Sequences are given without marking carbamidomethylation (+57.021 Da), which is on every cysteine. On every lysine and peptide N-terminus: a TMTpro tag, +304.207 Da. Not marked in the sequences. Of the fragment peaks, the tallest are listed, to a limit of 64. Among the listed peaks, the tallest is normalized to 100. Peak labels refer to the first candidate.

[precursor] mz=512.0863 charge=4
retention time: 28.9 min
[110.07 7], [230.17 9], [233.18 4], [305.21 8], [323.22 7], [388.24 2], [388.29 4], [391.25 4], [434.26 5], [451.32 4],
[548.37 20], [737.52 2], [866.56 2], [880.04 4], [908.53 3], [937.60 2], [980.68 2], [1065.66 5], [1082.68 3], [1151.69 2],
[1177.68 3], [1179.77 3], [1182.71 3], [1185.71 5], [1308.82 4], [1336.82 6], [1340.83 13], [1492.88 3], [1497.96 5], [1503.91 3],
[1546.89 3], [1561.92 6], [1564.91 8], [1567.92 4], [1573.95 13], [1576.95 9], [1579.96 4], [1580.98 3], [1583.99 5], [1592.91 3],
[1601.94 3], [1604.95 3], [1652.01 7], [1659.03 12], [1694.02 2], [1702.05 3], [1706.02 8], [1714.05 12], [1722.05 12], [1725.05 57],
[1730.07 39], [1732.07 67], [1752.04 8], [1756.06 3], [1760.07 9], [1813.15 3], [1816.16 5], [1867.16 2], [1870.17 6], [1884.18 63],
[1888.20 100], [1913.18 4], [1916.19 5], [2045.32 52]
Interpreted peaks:
451.32: y(1) +K
548.37: y(2) +P
980.68: y(3) +K
1179.77: y(5) +AQ
1308.82: y(6) +E
737.52: b(1) +K
866.56: b(2) +E
937.60: b(3) +A
1065.66: b(4) +Q
1497.96: b(5) +K
2045.32: prec
305.21: intact tag
First choice: KEAQKPK [highly likely, 90%]
Modifications: only the fixed ones
Molecular formula: C68[13C]28H165N15[15N]8O23
Precursor mass error: +0.5 ppm
Matched intensity: 16%
Cleavages seen: 6 of 6
Protein match: Neurofilament heavy polypeptide (Nefh, P16884)
Position in protein: 917-923
Neutral mass: 2044.316 Da
Residues whose order the peaks leave open: none

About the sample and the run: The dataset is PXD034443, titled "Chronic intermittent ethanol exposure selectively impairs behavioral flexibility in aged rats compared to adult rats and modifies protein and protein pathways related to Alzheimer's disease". Organism of origin: Rattus norvegicus. Recorded for this sample: material: hippocampus; time: aged (70 weeks old at start); tmt mix: ethanol gavage and water gavage rats; fraction: 5. The enzyme used for digestion was trypsin. Data were collected on Q Exactive HF.